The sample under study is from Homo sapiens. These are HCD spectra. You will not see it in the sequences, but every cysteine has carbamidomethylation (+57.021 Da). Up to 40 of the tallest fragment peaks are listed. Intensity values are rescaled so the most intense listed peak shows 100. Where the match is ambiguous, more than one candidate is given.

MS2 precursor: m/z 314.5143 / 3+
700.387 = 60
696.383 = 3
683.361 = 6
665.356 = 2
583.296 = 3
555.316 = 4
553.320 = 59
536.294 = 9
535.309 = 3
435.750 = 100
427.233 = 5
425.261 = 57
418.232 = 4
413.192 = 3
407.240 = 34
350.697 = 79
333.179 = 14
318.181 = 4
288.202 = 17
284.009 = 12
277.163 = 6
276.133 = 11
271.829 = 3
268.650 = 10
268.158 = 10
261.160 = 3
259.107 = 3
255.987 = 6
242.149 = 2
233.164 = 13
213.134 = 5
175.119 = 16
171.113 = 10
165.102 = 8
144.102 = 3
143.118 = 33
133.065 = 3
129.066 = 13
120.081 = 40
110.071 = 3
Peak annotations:
mz,ion
175.119,y1 +R
288.202,y2 +L
425.261,y3 +H
213.134,y3^2+
553.320,y4 +Q
277.163,y4^2+
700.387,y5 +F
350.697,y5^2+
407.240,y6^2+ +L
271.829,y6^3+
435.750,y7^2+ +G
129.066,b2 +AG
242.149,b3 +L
535.309,y4-18
536.294,y4-17
268.650,y4-17^2+
683.361,y5-17
427.233,y7-17^2+
143.118,internal GL-28
171.113,internal GL
233.164,internal LF-28
261.160,internal LF
276.133,internal FQ
318.181,internal GLF
413.192,internal FQH
110.071,immonium H
120.081,immonium F
Match: AGLFQHLR
Reliability: high, 99%
PTMs: none; Chemical formula: C43H68N14O10; Calculated monoisotopic mass: 940.5243 Da; Mass error: -3.4 ppm; Share of listed intensity explained: 89%; Bonds covered: 7 of 7; Protein match: Zinc finger and SCAN domain-containing protein 31 (ZSCAN31, Q96LW9); Protein positions: 364-371; Species: Homo sapiens; Precursor neutral mass: 940.521 Da; Order not shown by the fragments: none